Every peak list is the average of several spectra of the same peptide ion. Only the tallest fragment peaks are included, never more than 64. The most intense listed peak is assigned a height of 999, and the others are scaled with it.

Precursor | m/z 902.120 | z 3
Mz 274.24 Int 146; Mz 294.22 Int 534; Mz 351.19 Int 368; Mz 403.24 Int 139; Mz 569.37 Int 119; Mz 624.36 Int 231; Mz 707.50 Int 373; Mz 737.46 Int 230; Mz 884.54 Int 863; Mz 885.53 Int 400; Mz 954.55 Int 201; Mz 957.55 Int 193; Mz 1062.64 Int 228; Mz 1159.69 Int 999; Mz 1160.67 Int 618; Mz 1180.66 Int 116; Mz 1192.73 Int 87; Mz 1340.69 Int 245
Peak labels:
- 707.50: y6
- 1062.64: y9
- 1159.69: y10
- 274.24: b3
- 957.55: b9
- 403.24: b4-H2O
- 1160.67: y10 isotope
Interpretation: EGSFQPPTISSSVDLPQQVDIFGQK (prob. 90%)
Modifications: none | Chemical formula: C120H186N30O41 | Calculated monoisotopic mass: 2703.3392 Da | Order not fixed by the main ion series: E1-S3, F4-I9, S10-L15, Q17-V19, D20-K25

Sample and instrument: Sample: Zea mays. The experiment used HCD for fragmentation. Fragment tolerance: 0.5 m/z.